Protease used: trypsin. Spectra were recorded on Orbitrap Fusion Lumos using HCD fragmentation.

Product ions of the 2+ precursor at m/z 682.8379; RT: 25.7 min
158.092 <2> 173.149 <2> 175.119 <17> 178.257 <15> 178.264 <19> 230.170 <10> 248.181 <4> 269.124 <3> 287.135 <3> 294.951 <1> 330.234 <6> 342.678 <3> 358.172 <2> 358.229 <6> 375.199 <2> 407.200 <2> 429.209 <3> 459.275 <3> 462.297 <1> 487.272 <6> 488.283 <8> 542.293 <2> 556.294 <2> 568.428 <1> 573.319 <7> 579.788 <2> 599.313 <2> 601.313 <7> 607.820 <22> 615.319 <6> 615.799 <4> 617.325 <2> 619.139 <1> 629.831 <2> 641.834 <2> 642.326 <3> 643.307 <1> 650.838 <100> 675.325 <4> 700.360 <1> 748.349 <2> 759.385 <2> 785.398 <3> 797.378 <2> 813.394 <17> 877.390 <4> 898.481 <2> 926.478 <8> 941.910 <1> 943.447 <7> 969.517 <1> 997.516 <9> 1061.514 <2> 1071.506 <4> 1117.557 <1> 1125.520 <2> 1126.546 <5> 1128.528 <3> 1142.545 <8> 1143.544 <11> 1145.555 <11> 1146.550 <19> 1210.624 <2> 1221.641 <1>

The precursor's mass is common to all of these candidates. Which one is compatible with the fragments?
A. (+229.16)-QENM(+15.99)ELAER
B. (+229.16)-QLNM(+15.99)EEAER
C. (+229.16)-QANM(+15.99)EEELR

(+229.16)-QENM(+15.99)ELAER, choice A. Matching b and y ions: 10 for A, 4 for B and 3 for C.

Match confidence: 99%
Annotated peaks: 158.092 is y1-NH3 | 175.119 is y1 | 230.170 is cleaved tag | 287.135 is y2-NH3 | 330.234 is a1 | 358.172 is y3-NH3 | 358.229 is b1 | 375.199 is y3 | 459.275 is a2 | 487.272 is b2 | 488.283 is y4 | 573.319 is a3 | 599.313 is y5-H2O | 601.313 is b3 | 617.325 is y5 | 650.838 is p-CH4SO++ | 700.360 is y6-CH4SO | 748.349 is b4 | 813.394 is b5-CH4SO | 877.390 is b5 | 926.478 is b6-CH4SO | 943.447 is y8-CH4SO | 997.516 is b7-CH4SO | 1061.514 is b7